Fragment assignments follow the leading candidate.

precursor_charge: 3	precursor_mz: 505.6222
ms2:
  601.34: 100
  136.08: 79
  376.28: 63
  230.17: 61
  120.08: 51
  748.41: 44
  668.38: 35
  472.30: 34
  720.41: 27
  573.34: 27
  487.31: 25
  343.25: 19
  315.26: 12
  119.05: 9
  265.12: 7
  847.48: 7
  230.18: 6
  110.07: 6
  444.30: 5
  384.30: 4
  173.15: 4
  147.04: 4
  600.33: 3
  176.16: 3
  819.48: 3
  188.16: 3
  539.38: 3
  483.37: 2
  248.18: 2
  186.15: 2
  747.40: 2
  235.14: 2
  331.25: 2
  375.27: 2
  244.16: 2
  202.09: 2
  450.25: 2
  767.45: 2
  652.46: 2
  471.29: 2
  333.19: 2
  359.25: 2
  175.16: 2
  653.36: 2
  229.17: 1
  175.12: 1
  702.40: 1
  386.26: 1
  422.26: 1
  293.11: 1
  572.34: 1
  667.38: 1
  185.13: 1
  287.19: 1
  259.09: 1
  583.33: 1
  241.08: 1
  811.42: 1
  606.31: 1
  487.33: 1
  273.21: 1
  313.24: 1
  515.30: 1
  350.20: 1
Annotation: Imm-F at 120.08; Imm-Y at 136.08; cleaved tag at 230.17; int. EE-H2O at 241.08; y(2)-H2O++ at 244.16; int. EE at 259.09; int. YE-CO at 265.12; int. YE at 293.11; a(1)+ at 315.26; b(1)+ at 343.25; y(1)-NH3+ at 359.25; y(1)+ at 376.28; a(2)+ at 444.30; b(2)+ at 472.30; y(2)-H2O+ at 487.31; a(3)+ at 573.34; b(3)-H2O+ at 583.33; b(3)+ at 601.34; y(3)+ at 668.38; a(4)+ at 720.41; b(4)+ at 748.41; y(4)+ at 767.45; a(5)+ at 819.48; b(5)+ at 847.48
Best match: [TMT6plex]-IEEFVYEK[TMT6plex], confident
Elemental formula: C66[13C]8H113N11[15N]2O20 | Calculated mass: 1513.8434 Da | Precursor mass error: +0.9 ppm | Explained intensity: 87% | Cleavages seen: 6 of 7 | Protein: Endophilin-B1 (SH3GLB1, Q9Y371) | Residues: 75-82 | Stretches of unproven order: Y6-E7

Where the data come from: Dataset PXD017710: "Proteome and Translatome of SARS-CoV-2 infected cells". The sample was obtained from Homo sapiens. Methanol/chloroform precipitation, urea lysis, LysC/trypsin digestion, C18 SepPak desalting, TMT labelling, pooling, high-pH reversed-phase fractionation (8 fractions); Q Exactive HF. Recorded for this sample: run type: fraction series; material: cells; fraction: 4. The proteins had been digested by trypsin. Spectra were recorded on Q Exactive HF using HCD fragmentation.